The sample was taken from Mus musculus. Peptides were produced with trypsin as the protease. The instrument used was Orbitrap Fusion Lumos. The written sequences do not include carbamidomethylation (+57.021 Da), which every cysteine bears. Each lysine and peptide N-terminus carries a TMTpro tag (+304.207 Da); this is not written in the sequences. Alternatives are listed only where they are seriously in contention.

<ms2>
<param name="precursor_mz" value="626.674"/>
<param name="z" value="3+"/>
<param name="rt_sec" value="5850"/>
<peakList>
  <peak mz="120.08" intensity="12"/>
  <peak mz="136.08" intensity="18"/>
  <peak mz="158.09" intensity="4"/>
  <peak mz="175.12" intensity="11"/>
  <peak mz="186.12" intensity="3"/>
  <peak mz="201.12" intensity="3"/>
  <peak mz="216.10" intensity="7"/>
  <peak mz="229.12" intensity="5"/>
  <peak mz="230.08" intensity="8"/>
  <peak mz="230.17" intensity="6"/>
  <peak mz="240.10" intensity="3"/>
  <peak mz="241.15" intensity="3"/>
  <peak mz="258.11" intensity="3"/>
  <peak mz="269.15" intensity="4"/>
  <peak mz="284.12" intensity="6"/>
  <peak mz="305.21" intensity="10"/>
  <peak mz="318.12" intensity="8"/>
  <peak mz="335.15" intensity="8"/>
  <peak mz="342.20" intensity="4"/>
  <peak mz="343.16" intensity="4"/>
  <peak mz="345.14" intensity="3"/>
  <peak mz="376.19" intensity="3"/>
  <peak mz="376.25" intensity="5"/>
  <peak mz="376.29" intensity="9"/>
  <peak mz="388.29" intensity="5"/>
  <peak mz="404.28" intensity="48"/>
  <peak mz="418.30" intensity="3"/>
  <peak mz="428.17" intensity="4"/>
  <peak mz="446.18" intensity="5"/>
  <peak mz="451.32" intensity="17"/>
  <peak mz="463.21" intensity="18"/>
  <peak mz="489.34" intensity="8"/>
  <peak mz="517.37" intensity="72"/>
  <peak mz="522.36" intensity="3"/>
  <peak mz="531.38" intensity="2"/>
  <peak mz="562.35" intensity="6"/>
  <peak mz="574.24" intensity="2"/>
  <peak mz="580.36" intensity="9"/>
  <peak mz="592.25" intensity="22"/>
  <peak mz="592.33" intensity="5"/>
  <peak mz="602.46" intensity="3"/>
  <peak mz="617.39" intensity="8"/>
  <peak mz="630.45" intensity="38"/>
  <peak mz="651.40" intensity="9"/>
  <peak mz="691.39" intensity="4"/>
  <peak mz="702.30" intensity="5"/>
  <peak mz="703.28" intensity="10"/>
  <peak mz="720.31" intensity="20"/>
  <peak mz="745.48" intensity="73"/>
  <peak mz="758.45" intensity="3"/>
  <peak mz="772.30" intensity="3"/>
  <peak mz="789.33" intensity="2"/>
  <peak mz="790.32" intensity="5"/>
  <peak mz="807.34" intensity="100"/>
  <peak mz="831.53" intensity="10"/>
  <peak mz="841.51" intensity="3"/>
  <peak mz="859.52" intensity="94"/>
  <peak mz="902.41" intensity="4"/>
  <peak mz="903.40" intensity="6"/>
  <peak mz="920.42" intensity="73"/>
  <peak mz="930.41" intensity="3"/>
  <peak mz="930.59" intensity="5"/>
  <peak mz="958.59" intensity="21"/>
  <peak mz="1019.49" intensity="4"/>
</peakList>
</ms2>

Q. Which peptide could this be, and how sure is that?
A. VLLDNVLSQEQCR (confidence 99%)

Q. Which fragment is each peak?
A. 158.09 y1-NH3, 175.12 y1, 201.12 internal LS, 216.10 internal SQ, 229.12 internal LD, 230.08 internal DN, 240.10 internal QE-H2O, 258.11 internal QE, 305.21 tag ion, 318.12 y2-NH3, 335.15 y2, 342.20 internal LLD, 343.16 internal LDN, 345.14 internal SQE, 376.29 a1, 404.28 b1, 446.18 y3-NH3, 463.21 y3, 517.37 b2, 574.24 y4-H2O, 592.25 y4, 602.46 a3, 630.45 b3, 702.30 y5-H2O, 703.28 y5-NH3, 720.31 y5, 745.48 b4, 789.33 y6-H2O, 790.32 y6-NH3, 807.34 y6, 831.53 a5, 841.51 b5-H2O, 859.52 b5, 902.41 y7-H2O, 903.40 y7-NH3, 920.42 y7, 930.59 a6, 958.59 b6, 1019.49 y8

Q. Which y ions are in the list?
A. y1, y2, y3, y4, y5, y6, y7 and y8.

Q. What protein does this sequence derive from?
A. Prolyl 3-hydroxylase 2 (P3h2, Q8CG71), residues 460 to 472.

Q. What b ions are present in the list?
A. b1, b2, b3, b4, b5 and b6.

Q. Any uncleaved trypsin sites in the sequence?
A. No.